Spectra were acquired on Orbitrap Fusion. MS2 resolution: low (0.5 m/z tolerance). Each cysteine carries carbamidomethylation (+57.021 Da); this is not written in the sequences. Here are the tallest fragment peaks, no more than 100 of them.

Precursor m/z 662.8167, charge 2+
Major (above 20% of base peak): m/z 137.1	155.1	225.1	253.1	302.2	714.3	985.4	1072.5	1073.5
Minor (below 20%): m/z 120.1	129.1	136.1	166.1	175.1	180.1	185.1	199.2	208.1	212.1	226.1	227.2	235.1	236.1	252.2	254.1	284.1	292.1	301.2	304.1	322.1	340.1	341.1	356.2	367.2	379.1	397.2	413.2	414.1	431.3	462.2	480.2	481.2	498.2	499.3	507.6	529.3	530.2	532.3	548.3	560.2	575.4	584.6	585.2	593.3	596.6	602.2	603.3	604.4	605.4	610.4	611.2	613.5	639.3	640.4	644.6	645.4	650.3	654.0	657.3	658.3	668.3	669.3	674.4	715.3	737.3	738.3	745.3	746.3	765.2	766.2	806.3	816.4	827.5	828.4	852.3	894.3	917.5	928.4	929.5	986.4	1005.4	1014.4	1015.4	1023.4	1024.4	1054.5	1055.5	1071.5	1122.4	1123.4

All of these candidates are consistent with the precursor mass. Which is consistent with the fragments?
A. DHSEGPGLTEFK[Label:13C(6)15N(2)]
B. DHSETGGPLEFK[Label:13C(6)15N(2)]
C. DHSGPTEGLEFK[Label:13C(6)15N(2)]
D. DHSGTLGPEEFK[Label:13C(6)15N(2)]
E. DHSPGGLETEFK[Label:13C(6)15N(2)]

Option D: DHSGTLGPEEFK[Label:13C(6)15N(2)]. Matched b and y ions stand at 13 for A, 10 for B, 12 for C, 21 for D and 12 for E.

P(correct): 0.99
Annotated peaks: y1 at 155.1, y2 at 302.2, y3 at 431.3, y4 at 560.2, y5 at 657.3, y6 at 714.3, y7 at 827.5, y8 at 928.4, y9 at 985.4, y10 at 1072.5, b2 at 253.1, b3 at 340.1, b4 at 397.2, b5 at 498.2, b6 at 611.2, b7 at 668.3, b8 at 765.2, b9 at 894.3, b10 at 1023.4, y1-H2O at 137.1, y2-H2O at 284.1, y3-H2O at 413.2, y5-H2O at 639.3, y10-H2O at 1054.5, b2-H2O at 235.1, b3-H2O at 322.1, b4-H2O at 379.1, b5-H2O at 480.2, b6-H2O at 593.3, b7-H2O at 650.3, b10-H2O at 1005.4, a2 at 225.1, a8 at 737.3, precursor-H2O++ at 654.0, immonium F at 120.1, y3-H2O 13C at 414.1, b5-H2O 13C at 481.2, y5 13C at 658.3, b7 13C at 669.3, y6 13C at 715.3, y7 13C at 828.4, y8 13C at 929.5, y9 13C at 986.4, b10 13C at 1024.4, y10 13C at 1073.5